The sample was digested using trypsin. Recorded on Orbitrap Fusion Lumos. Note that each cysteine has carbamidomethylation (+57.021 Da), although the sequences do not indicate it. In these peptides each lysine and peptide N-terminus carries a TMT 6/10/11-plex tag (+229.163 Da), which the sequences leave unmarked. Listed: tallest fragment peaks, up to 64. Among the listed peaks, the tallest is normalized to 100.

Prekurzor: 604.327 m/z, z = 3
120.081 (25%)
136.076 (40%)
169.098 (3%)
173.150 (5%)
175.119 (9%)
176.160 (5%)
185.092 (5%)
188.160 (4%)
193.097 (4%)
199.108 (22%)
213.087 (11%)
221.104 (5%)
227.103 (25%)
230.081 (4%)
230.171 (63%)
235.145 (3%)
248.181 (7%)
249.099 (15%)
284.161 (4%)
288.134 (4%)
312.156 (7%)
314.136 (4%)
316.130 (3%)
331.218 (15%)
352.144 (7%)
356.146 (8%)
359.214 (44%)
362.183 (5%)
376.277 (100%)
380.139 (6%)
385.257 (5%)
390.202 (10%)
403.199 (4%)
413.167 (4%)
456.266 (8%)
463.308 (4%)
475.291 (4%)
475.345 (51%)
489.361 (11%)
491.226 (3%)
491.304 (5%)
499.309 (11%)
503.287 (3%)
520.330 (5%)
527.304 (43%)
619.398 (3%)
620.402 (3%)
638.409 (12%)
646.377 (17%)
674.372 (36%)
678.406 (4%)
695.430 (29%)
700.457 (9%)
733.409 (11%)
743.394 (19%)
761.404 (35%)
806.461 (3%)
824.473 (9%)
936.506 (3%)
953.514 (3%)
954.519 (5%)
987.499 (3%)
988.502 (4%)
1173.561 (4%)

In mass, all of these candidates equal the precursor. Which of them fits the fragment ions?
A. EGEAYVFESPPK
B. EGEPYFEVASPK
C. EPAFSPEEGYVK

C: EPAFSPEEGYVK. b and y ions matched: 2 for A, 2 for B and 13 for C.

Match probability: 99%
Peak annotations: 376.277 = y1, 230.171 = intact tag, 475.345 = y2, 359.214 = b1, 527.304 = b3, 136.076 = Y immonium, 674.372 = b4, 761.404 = b5, 695.430 = y4, 120.081 = F immonium, 227.103 = int. PE, 199.108 = int. PE-28, 743.394 = b5-18, 646.377 = a4, 331.218 = a1, 638.409 = y3, 499.309 = a3, 733.409 = a5, 824.473 = y5, 456.266 = b2, 356.146 = int. PEE, 185.092 = int. SP, 413.167 = int. PEEG, 678.406 = y4-17, 403.199 = int. PAFS, 314.136 = int. SPE, 988.502 = b7 M+1, 1173.561 = b9, 806.461 = y5-18, 953.514 = y6, 620.402 = y3-18, 169.098 = int. PA, 987.499 = b7